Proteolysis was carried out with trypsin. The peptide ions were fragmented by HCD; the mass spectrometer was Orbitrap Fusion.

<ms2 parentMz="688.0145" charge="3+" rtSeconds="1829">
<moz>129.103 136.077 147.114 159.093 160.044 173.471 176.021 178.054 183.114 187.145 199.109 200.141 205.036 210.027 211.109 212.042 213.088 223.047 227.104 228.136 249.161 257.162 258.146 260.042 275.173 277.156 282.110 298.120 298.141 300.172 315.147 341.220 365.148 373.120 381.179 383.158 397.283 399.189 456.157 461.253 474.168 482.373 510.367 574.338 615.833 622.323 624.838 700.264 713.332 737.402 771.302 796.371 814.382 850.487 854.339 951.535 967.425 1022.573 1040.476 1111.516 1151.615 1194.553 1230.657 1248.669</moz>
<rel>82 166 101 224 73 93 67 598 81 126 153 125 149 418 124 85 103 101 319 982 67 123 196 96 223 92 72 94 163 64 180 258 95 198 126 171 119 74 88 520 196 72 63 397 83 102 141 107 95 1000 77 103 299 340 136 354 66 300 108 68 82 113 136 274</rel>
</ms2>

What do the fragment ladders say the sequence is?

The precursor appears at m/z 688.0145 with charge 3+; its neutral mass is 2061.022 Da.

Reading the y ions from the C-terminus, with water plus a proton (19.018) as the start:
y1 147.114: +128.096 = K
y2 275.173: +128.059 = Q
y3 461.253: +186.080 = W
y4 574.338: +113.085 = L/I
y5 737.402: +163.064 = Y
y6 850.487: +113.085 = L/I
y7 951.535: +101.048 = T
y8 1022.573: +71.038 = A
y9 1151.615: +129.042 = E
y10 1248.669: +97.054 = P
What is left from the last y ion to MH+: 813.36 = unidentified residues

The b series goes from the N-terminus, and its starting value is a proton (1.007):
b2 228.136: +227.129 = perhaps A + R, or L/I + N, or Q + V (order unknown)
b3 341.220: +113.084 = L/I
b 713.332: +372.112 = unidentified residues
b 814.382: +101.050 = T
b 1040.476: +226.094 = perhaps E + P (order unknown)
b 1111.516: +71.040 = A

Putting the steps together: <gap 227.129>L<gap 372.112>TPEATLYLWQK. This is not a full sequence. Mass does not tell L from I, so L stands for either.

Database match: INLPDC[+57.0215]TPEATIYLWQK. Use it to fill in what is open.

IN weighs 227.127, for the gap of 227.129.
PDC[+57.0215] weighs 372.110, for the gap of 372.112.
Total: 2061.024 Da calculated, 2061.022 Da from the precursor.

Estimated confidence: secure, 99%
Ion assignments:
737.402  y5
228.136  b2
461.253  y3
574.338  y4
951.535  y7
850.487  y6
227.104  internal PE
1022.573  y8
814.382  b7
1248.669  y10
341.220  b3
159.093  immonium W
275.173  y2
373.120  internal PDC[+57.0215]
258.146  y2-NH3
474.168  internal PDC[+57.0215]T
315.147  internal WQ
136.077  immonium Y
298.141  internal PEA
199.109  internal TP
624.838  y10 2+
1230.657  y10-H2O
200.141  a2
211.109  b2-NH3
257.162  y2-H2O
1194.553  b11-H2O
1040.476  b9
700.264  internal PDC[+57.0215]TPE
796.371  b7-H2O
213.088  internal PD
147.114  y1
713.332  b6
277.156  internal IY
615.833  y10-H2O 2+
1151.615  y9
129.103  y1-H2O
399.189  internal TPEA
1111.516  b10
249.161  internal IY-CO
300.172  internal LW